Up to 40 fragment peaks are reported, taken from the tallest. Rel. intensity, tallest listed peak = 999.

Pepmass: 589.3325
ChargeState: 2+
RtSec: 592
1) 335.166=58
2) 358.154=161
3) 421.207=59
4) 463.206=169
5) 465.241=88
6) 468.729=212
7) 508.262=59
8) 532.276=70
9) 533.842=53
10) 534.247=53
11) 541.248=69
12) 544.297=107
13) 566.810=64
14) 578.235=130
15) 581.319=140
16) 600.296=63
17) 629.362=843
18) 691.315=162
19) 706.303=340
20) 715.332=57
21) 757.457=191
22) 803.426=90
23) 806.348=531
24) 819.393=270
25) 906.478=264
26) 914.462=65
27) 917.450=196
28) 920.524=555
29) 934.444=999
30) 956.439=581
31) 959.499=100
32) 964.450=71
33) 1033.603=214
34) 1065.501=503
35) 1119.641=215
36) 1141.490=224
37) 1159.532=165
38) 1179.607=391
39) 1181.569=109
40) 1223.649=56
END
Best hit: [Carbamidomethyl]-SIYKPGQTVK, 35%
Peaks accounted for:
- y6, 629.36
- y8, 920.52
- y9, 1033.60
- y7, 757.46
- b4-NH3, 532.28
- b3, 421.21

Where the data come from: The sample under study is from Homo sapiens. The peptides result from digestion with trypsin. MS used: maXis.